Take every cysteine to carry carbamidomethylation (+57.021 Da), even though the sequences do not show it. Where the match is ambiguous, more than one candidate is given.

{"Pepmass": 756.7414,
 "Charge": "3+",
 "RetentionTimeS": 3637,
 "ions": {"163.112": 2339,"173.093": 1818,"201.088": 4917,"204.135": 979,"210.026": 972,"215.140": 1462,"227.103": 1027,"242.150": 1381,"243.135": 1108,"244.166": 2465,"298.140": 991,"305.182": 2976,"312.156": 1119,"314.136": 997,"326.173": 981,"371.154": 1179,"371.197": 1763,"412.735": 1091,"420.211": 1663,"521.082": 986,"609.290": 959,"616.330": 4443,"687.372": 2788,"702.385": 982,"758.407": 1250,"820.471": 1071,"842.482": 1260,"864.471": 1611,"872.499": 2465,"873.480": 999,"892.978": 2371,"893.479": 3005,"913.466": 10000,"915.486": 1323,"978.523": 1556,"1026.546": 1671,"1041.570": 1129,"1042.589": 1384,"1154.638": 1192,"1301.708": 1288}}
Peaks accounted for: 204.14: y2+, 305.18: y3+, 420.21: y4+, 616.33: y6+, 687.37: y7+, 913.47: y9+, 1026.55: y10+, 1154.64: y11+, 1301.71: y12+, 864.47: y16++, 892.98: y17++, 201.09: b2+, 371.20: b4+, 173.09: a2+, 215.14: internal-EL-CO, 227.10: internal-PE, 243.14: internal-EL, 298.14: internal-PEA, 312.16: internal-PVD, 314.14: internal-PTD, 371.15: internal-GPTD, 609.29: internal-PEAPVD, 702.39: internal-PTDLFK, 893.48: y17++ M+1
Candidate sequences:
- AELGLGPTDLFKLPEAPVDTGK (0.99)
Modifications: none
Explained intensity: 70%
Bond coverage: 13 of 21
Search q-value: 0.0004
Measured neutral mass: 2267.202 Da
Residues the ladder does not order: A1-E2, L3-G4, P7-L10, P14-E15, P17-V18, G21-K22

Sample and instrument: Enzyme: trypsin. Spectra from Q Exactive HF, fragmentation method HCD.